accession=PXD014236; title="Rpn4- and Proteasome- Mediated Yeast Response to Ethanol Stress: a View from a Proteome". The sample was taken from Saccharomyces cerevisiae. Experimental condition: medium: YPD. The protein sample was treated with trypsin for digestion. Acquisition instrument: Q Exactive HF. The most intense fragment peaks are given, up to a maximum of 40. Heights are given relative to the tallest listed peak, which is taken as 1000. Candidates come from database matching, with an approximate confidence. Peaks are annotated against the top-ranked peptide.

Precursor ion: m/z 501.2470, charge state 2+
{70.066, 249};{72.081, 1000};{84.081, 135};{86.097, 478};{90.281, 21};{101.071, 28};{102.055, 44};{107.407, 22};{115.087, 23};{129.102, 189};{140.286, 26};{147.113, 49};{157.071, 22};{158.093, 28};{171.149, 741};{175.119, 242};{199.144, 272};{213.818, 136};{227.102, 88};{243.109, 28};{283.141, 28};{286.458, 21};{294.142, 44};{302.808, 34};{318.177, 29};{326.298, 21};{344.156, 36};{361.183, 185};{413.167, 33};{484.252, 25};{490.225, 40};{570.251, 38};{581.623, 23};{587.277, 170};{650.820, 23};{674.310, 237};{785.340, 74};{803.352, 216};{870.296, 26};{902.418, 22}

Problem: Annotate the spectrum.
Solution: 175.119 is y1 +R; 361.183 is y3 +GE; 490.225 is y4 +E; 587.277 is y5 +P; 294.142 is y5++; 674.310 is y6 +S; 803.352 is y7 +E; 902.418 is y8 +V; 199.144 is b2 +VV; 158.093 is y1-NH3; 344.156 is y3-NH3; 570.251 is y5-NH3; 785.340 is y7-H2O; 171.149 is a2; 227.102 is int. PE; 413.167 is int. PEGE; 70.066 is imm. P; 72.081 is imm. V; 102.055 is imm. E

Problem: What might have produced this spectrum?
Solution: VVESPEGER
Confidence: very strong
Also possible: none found